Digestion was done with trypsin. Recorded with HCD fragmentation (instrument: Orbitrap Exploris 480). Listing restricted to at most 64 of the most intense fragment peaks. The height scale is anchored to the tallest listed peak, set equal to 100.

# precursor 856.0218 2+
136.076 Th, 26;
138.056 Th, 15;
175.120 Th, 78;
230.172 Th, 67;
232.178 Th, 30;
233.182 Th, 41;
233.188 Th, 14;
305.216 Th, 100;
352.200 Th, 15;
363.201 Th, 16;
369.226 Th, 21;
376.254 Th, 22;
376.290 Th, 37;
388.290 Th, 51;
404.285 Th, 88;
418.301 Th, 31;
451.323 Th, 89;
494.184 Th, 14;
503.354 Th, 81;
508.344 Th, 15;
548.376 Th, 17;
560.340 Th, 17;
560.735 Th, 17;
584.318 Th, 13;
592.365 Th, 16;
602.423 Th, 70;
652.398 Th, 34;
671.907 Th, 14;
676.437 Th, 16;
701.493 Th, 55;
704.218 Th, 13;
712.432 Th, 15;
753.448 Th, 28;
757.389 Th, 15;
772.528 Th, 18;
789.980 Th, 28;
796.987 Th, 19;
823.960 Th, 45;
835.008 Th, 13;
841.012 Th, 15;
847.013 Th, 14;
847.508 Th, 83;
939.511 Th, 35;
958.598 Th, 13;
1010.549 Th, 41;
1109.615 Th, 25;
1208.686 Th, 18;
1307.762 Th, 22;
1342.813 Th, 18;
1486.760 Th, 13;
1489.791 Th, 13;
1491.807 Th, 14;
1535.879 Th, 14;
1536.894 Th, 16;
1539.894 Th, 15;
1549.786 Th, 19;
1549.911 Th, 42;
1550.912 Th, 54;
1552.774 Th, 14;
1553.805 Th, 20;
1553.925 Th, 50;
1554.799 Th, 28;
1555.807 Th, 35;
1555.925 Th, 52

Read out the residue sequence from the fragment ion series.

The neutral mass of the precursor (m/z 856.0218, 2+) is 1710.029 Da.

y-ion series, C-terminus onward, starting at 19.018 (water plus a proton):
y1 451.323: +432.305 = K(+304.21)
y2 508.344: +57.021 = G
y4 652.398: +144.054 = a gap that fits G + S (order open)
y5 753.448: +101.050 = T
y? 939.511: +186.063 = a gap that fits W, or A + D, or E + G (order open)
y? 1010.549: +71.038 = A
y? 1109.615: +99.066 = V
y? 1208.686: +99.071 = V
y? 1307.762: +99.076 = V
Delta mass, final y ion to intact peptide (MH+): 403.27 = V with the terminal +304.21

Starting from a proton (1.007), the b series reads from the N-terminus:
b1 404.285: +403.278 = V with the terminal +304.21
b2 503.354: +99.069 = V
b3 602.423: +99.069 = V
b4 701.493: +99.070 = V
b5 772.528: +71.035 = A
b? 958.598: +186.070 = a gap that fits W, or A + D, or E + G (order open)

Putting the steps together: (+304.21)-VVVVA<gap 186.070>T<gap 144.054>GK(+304.21). This is not a full sequence.

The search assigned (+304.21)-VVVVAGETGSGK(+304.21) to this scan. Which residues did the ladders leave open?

GE accounts for the 186.070 gap (calc. 186.064).
GS accounts for the 144.054 gap (calc. 144.053).
The peptide's calculated mass is 1710.017 Da.

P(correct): 0.99
Annotated peaks: 305.216 is cleaved tag; 376.290 is a1; 404.285 is b1; 451.323 is y1; 503.354 is b2; 508.344 is y2; 602.423 is b3; 652.398 is y4; 701.493 is b4; 753.448 is y5; 772.528 is b5; 847.013 is p-H2O(2+); 847.508 is p-NH3(2+); 939.511 is y7; 958.598 is b7; 1010.549 is y8; 1109.615 is y9; 1208.686 is y10; 1307.762 is y11